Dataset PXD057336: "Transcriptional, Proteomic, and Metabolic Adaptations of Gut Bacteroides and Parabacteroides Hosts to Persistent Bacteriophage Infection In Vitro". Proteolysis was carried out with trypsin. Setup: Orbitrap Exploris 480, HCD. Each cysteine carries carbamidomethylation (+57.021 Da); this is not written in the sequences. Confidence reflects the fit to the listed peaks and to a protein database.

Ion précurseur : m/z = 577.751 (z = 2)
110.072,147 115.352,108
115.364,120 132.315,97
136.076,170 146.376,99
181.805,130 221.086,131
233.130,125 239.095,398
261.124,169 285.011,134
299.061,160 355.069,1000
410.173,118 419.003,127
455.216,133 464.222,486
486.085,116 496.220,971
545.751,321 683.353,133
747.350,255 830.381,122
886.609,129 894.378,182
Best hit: YPM(+15.99)AGM(+15.99)TSHK
How sure: 90%
Formula: C48H75N13O16S2 | Calculated monoisotopic mass: 1153.4896 Da | Matched intensity: 48% | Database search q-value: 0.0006 | Observed mass: 1153.487 Da | Order not fixed by the main ion series: A4-K10
Identified fragments: y7 at 747.350, y8 at 894.378, y9^2 at 496.220, b2 at 261.124, y8-64 at 830.381, y9-64^2 at 464.222, a2 at 233.130, p-64^2 at 545.751, imm H at 110.072, imm Y at 136.076